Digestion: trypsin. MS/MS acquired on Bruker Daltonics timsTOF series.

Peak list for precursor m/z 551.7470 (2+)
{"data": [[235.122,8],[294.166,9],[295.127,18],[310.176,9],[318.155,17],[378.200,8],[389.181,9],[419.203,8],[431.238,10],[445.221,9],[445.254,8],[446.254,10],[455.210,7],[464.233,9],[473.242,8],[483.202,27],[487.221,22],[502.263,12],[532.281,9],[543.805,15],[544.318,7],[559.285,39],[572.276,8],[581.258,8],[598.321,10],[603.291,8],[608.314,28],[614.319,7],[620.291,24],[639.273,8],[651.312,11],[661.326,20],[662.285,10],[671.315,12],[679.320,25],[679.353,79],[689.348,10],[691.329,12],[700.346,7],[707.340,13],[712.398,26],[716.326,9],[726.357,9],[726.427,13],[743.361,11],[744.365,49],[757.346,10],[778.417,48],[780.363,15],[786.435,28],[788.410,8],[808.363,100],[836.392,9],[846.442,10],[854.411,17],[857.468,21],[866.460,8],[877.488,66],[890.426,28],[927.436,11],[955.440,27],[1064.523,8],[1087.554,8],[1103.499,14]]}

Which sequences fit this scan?
- M[Oxidation]TPHPVEFE | 0.99

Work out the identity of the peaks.
295.127  y2
620.291  y5
757.346  y6
854.411  y7
483.202  b4
679.320  b6
808.363  b7
955.440  b8
836.392  y7-H2O
419.203  b4-CH4SO
744.365  b7-CH4SO
780.363  a7
927.436  a8
431.238  internal PHPV

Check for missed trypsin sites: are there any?
Zero missed sites.

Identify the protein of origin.
Glutamine synthetase (glnA, P0A9C7, Escherichia coli), residues 456 to 464.

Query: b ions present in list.
b4, b6, b7 and b8.